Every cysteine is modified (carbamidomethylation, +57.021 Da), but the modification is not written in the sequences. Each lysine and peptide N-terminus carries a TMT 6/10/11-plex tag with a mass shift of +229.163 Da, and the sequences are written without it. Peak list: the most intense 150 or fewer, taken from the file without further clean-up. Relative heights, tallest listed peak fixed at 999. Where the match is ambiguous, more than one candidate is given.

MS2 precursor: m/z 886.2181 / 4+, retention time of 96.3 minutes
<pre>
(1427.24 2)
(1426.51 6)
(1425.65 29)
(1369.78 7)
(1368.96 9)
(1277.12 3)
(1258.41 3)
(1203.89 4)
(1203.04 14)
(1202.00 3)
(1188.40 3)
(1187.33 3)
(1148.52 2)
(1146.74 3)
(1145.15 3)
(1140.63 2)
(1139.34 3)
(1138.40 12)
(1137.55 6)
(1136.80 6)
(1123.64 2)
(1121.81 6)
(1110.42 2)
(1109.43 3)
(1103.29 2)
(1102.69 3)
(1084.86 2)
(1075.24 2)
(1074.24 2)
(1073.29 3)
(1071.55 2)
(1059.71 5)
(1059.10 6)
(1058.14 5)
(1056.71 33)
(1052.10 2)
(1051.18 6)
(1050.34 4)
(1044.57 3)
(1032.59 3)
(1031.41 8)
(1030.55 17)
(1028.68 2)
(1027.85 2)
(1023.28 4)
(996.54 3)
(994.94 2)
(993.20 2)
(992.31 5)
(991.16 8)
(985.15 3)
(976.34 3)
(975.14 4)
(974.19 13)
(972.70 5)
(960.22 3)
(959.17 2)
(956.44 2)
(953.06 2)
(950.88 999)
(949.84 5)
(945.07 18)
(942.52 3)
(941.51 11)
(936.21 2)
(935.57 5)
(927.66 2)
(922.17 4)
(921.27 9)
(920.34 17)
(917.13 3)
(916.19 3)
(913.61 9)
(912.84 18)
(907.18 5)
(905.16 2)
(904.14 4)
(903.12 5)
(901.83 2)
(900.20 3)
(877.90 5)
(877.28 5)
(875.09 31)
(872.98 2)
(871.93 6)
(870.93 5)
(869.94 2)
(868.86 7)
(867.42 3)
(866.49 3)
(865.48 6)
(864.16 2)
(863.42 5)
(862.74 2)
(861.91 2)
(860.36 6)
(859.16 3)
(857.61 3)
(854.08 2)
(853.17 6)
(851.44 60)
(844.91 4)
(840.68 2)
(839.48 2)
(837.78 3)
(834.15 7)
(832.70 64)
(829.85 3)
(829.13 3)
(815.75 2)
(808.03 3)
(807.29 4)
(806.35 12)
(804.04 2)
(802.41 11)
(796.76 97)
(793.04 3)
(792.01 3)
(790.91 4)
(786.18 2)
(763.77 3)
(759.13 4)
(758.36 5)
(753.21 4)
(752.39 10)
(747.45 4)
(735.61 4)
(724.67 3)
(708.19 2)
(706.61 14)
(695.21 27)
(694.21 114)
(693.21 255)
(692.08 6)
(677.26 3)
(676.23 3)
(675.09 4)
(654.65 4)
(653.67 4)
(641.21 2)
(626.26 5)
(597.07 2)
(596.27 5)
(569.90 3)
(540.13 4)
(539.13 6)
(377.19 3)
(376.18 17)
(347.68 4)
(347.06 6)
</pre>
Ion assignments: 693.21 is y4 | 1425.65 is y11 | 796.76 is b13++ | 832.70 is b14++ | 694.21 is y4 isotope | 1426.51 is y11 isotope
Top hit: QQGAGDLCPSHLVAPADLGSSLFANIPGYK (prob. 90%)
Formula: C152[13C]8H251N39[15N]2O47S
Theoretical neutral mass: 3540.8441 Da
Precursor mass error: -0.2 ppm
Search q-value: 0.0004
Source protein: Ubiquitin-like modifier-activating enzyme ATG7 (Atg7, Q9D906)

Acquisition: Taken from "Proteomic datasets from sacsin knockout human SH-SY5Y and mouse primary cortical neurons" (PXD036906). Species of origin: Mus musculus. Peptides were generated by digestion with trypsin. The experiment used CID for fragmentation. Fragment masses are of low resolution, good to about 0.5 m/z.